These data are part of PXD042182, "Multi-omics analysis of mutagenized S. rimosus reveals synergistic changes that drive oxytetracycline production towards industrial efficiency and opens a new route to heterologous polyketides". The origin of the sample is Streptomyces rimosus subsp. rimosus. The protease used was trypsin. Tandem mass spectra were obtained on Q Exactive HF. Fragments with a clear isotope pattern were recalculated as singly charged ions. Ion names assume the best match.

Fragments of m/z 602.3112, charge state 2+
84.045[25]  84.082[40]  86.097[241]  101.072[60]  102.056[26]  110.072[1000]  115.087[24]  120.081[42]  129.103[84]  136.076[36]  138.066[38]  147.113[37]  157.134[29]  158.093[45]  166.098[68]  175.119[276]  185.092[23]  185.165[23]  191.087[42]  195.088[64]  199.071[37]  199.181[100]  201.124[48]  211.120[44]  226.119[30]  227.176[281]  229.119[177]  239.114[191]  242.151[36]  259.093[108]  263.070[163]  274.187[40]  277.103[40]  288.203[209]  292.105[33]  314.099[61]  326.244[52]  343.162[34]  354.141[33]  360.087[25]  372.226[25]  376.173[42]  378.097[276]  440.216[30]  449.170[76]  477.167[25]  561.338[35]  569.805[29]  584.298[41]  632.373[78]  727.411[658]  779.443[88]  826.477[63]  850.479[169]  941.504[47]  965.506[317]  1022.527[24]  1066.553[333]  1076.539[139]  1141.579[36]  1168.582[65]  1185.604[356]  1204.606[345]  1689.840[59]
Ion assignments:
| m/z | ion |
|---|---|
| 175.119 | y1 |
| 561.338 | y5 |
| 632.373 | y6 |
| 779.443 | y7 |
| 850.479 | y8 |
| 965.506 | y9 |
| 1066.553 | y10 |
| 239.114 | b2 |
| 354.141 | b3 |
| 158.093 | y1-NH3 |
| 211.120 | a2 |
| 86.097 | imm(L/I) |
| 110.072 | imm(H) |
| 120.081 | imm(F) |
ID: HTDAFAALTTR
Match probability: 0.99
Could also be: none close
Modified residues: none
Calculated monoisotopic mass: 1202.6044 Da
Intensity explained: 40%
Bonds covered: 7 of 10
Protein's organism: Streptomyces rimosus